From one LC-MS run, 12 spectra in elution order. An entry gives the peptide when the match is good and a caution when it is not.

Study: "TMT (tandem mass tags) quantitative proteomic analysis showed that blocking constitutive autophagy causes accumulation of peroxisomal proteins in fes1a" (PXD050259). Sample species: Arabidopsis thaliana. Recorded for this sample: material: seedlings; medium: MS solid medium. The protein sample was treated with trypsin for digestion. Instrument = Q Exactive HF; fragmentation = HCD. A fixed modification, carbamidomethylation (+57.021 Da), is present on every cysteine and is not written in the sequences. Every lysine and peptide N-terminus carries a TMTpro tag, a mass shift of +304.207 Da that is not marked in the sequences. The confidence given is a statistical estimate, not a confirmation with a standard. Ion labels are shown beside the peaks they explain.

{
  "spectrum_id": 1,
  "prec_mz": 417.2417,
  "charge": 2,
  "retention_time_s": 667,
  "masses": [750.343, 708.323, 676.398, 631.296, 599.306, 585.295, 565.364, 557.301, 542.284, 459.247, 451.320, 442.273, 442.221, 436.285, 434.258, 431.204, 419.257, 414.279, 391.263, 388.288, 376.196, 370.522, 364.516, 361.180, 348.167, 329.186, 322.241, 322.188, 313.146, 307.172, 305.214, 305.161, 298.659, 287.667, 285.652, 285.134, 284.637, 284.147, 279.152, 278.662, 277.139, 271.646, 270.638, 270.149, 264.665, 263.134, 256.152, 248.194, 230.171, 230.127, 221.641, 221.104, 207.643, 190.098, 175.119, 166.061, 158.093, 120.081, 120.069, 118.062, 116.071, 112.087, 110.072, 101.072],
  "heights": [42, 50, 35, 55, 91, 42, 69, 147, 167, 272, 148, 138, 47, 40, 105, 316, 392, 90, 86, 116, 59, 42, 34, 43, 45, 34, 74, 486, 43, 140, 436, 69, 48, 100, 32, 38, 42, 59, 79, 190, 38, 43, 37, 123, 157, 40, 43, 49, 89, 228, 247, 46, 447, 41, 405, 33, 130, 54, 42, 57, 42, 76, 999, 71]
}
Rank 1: none found
Neutral mass: 832.469 Da

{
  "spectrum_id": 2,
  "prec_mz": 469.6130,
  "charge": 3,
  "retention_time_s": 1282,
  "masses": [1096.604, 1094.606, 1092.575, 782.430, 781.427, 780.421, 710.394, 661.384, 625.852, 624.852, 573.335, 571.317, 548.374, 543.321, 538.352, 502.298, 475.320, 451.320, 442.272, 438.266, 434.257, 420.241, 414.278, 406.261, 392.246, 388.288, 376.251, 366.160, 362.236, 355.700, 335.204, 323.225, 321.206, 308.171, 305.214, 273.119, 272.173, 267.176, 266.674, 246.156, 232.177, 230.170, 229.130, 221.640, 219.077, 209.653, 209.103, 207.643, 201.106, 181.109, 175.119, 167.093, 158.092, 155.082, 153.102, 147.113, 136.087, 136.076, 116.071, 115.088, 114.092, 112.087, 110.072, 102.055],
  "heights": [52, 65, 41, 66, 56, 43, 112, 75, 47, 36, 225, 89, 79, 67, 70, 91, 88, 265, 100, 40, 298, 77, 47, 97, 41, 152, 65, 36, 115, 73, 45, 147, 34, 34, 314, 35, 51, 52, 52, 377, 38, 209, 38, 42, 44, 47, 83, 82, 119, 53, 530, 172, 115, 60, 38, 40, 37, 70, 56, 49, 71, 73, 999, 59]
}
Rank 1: none found
Neutral mass: 1405.817 Da

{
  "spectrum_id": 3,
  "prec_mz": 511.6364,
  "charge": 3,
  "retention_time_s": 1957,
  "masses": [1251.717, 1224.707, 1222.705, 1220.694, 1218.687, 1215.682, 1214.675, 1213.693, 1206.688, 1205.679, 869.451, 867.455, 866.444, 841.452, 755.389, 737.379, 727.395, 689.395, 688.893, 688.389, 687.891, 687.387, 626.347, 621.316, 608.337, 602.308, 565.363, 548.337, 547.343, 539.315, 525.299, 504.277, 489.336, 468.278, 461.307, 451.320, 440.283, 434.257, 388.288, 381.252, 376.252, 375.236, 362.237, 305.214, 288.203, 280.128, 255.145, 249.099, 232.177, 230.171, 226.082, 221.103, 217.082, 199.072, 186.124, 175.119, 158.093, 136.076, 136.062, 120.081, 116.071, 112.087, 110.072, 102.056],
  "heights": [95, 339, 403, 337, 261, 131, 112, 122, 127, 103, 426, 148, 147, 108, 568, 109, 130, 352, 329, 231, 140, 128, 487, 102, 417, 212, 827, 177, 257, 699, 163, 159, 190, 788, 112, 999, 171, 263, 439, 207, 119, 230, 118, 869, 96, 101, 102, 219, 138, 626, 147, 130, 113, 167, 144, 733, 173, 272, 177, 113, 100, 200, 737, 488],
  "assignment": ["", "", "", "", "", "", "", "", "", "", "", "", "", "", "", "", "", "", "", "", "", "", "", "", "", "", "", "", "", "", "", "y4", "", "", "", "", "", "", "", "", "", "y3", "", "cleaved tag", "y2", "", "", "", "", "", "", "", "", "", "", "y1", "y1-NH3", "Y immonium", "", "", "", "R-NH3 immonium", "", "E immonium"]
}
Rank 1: KYEESLR (likely)
Neutral mass: 1531.887 Da

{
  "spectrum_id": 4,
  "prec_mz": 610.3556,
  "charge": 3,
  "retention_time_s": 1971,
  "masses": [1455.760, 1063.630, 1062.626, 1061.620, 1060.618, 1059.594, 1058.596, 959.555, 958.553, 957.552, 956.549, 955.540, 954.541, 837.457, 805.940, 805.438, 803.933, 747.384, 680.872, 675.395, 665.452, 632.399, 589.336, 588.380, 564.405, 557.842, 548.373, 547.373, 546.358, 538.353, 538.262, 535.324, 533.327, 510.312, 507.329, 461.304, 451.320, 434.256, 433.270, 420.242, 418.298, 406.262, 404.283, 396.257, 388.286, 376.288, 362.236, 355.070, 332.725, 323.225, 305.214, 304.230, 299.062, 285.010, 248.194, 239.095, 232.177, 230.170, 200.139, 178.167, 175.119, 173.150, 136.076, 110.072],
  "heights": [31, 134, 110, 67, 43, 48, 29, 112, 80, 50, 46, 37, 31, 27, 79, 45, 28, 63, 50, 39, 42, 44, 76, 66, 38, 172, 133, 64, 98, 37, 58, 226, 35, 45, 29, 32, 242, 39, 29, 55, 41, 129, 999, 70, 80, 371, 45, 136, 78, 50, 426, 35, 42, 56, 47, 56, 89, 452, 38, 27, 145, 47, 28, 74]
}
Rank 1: no reliable match
Neutral mass: 1828.045 Da

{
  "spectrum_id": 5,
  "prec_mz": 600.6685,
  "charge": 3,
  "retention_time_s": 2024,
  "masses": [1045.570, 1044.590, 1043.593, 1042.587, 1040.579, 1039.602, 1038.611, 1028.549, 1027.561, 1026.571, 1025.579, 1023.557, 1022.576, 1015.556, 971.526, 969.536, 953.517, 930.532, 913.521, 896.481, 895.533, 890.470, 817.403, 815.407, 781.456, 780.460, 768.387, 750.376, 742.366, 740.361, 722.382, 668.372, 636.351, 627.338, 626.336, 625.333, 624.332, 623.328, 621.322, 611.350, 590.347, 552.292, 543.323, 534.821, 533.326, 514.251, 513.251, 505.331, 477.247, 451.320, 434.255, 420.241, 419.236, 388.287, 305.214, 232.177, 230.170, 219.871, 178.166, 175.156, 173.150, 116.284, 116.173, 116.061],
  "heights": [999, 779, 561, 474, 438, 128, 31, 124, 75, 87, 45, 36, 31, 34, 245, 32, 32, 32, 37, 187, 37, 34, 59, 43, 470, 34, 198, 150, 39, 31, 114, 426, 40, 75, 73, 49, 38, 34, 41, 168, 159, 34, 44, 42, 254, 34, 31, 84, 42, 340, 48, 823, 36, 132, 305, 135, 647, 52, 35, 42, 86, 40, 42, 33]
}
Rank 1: not identified
Neutral mass: 1798.984 Da

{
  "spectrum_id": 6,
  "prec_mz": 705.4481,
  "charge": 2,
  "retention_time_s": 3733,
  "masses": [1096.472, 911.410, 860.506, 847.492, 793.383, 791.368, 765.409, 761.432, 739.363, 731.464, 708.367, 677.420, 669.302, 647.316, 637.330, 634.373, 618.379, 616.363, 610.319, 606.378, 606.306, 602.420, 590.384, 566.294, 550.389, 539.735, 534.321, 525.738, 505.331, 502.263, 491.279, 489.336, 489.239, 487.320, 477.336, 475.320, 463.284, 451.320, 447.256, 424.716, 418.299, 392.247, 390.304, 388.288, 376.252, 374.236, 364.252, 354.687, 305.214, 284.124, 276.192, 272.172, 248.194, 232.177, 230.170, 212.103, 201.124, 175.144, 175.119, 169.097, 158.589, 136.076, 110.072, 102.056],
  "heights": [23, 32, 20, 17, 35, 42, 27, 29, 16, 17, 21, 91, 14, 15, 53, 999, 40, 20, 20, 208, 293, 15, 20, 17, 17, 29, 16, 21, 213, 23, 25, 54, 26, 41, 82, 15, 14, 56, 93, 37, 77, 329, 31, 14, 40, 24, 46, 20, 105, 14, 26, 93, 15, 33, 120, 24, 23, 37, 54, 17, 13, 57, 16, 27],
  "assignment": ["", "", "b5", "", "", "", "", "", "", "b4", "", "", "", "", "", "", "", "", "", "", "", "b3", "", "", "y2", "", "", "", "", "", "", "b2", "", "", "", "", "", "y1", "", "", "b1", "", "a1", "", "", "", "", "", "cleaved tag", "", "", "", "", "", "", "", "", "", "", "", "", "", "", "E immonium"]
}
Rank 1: LALEEVK (likely)
Neutral mass: 1408.882 Da

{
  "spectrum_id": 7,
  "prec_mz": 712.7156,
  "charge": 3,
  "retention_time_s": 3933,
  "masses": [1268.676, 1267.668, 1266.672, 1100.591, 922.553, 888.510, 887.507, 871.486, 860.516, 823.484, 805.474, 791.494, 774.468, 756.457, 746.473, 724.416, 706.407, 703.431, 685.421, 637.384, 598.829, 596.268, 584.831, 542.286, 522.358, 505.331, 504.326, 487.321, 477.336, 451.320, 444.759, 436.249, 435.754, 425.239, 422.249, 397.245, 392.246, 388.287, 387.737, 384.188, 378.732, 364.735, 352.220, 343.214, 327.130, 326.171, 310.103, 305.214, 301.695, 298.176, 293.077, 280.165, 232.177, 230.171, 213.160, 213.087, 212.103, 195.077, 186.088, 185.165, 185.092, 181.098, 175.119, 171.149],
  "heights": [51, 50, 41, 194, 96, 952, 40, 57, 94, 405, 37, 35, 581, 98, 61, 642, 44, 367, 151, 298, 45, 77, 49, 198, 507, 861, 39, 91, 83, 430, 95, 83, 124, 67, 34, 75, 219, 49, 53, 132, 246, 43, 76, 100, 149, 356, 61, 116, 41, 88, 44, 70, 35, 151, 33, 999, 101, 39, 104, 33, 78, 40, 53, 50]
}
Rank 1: no reliable match
Neutral mass: 2135.125 Da

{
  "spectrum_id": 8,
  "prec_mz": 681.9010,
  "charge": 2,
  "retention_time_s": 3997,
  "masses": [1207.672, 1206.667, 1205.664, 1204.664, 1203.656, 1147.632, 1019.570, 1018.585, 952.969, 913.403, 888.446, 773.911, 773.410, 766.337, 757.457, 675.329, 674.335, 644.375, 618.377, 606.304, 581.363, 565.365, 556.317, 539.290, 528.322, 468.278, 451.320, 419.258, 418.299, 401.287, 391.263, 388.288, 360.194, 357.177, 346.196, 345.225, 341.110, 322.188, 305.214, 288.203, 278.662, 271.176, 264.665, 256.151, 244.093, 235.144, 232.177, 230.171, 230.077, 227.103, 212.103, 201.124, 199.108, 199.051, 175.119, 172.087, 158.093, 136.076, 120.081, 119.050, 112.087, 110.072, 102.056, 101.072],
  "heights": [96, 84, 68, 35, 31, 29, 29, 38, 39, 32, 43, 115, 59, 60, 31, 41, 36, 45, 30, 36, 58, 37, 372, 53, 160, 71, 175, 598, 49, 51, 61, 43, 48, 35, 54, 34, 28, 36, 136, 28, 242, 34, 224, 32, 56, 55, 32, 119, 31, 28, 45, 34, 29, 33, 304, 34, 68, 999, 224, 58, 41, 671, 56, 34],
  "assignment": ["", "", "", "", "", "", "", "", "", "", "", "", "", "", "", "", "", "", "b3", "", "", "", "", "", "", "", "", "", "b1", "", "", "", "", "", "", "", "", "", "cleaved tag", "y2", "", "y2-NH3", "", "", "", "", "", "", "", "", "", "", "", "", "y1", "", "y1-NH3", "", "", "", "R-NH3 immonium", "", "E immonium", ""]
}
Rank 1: LAETEARLR (long shot)
Neutral mass: 1361.787 Da

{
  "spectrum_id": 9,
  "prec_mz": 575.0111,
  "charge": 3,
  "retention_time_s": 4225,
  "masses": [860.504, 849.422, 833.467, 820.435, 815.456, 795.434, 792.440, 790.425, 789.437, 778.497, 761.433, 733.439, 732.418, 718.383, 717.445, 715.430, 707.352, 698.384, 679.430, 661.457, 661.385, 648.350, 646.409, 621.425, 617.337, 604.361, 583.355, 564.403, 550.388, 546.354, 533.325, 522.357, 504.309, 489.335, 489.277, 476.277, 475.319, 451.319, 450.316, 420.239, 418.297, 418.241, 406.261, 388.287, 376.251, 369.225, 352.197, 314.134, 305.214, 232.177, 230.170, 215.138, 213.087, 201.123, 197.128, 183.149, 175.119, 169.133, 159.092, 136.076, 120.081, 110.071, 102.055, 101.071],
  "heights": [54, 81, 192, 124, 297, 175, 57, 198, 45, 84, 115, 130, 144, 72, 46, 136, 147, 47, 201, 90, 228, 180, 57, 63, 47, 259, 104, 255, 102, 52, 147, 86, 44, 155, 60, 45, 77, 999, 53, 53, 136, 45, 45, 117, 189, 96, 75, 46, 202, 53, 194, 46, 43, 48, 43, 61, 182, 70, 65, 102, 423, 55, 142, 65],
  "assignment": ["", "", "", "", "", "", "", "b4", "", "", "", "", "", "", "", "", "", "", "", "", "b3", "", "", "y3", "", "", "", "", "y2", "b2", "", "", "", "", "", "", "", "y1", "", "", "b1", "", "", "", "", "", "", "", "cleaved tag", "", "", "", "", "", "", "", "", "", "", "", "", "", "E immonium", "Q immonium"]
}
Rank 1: LQDELAQAVK (very likely)
Molecular formula: C64[13C]14H133N15[15N]4O23 | Backbone bonds with an ion: 7 of 9 | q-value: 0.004 | Neutral mass: 1722.011 Da | Residues whose order the peaks leave open: L5-Q7

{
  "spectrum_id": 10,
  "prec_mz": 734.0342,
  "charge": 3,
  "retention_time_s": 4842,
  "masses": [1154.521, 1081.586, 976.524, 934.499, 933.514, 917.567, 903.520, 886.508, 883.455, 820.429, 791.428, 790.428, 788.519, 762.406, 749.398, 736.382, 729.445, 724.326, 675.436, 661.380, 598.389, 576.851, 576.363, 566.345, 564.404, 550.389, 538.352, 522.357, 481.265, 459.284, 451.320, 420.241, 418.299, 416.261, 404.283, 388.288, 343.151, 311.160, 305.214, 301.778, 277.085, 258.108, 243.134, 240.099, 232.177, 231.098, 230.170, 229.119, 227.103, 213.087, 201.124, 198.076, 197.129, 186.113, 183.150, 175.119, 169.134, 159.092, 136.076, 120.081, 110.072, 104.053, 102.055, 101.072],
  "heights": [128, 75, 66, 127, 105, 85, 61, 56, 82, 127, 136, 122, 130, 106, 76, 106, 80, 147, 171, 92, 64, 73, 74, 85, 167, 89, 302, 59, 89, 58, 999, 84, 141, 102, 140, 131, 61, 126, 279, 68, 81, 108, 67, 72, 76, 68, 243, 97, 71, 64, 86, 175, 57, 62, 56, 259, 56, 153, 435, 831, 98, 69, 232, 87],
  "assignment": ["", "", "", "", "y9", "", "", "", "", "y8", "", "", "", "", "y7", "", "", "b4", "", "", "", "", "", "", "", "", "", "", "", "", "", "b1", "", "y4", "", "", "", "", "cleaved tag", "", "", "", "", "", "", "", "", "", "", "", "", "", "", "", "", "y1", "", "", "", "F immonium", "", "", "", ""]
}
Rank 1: DSGCLDSDILAAFDAAVR (very likely)
Molecular formula: C87[13C]7H151N23[15N]2O33S | Backbone bonds with an ion: 7 of 17 | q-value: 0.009 | Neutral mass: 2199.081 Da | Residues whose order the peaks leave open: S2-C4, L5-I9, A12-D14, A15-V17

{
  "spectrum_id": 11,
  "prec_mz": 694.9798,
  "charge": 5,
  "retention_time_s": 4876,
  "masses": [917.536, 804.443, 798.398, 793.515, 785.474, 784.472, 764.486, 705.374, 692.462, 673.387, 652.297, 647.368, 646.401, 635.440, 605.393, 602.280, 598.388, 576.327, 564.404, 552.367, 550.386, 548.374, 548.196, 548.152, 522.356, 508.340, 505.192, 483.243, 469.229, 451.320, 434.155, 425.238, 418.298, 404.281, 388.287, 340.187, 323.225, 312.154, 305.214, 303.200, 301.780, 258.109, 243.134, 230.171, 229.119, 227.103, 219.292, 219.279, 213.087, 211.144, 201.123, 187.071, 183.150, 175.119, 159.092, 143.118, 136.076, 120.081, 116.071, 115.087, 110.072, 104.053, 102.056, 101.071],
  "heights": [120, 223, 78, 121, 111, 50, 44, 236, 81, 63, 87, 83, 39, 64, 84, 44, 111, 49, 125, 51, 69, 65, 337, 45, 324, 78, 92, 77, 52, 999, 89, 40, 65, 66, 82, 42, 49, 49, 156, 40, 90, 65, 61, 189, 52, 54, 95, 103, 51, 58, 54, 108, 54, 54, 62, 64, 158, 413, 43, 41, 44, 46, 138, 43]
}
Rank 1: none found
Neutral mass: 3469.863 Da
Some peaks fit a peptide that may have been co-isolated: AAEEVIFGESEVTTGAVSDLQQITGLAK, charge 5, m/z 695.18; its peaks: 451.320: y1; 522.356: y2; 576.327: b3; 635.440: y3; 692.462: y4; 705.374: b4; 793.515: y5; 804.443: b5

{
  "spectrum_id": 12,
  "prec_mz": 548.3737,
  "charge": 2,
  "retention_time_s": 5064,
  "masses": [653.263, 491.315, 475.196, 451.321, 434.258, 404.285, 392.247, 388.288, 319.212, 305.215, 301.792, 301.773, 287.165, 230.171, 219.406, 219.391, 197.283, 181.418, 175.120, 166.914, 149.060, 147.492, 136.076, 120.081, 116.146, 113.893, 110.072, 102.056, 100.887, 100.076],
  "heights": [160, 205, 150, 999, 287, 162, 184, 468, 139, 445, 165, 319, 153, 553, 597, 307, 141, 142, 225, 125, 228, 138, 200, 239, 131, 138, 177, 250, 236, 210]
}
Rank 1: no reliable match
Neutral mass: 1094.733 Da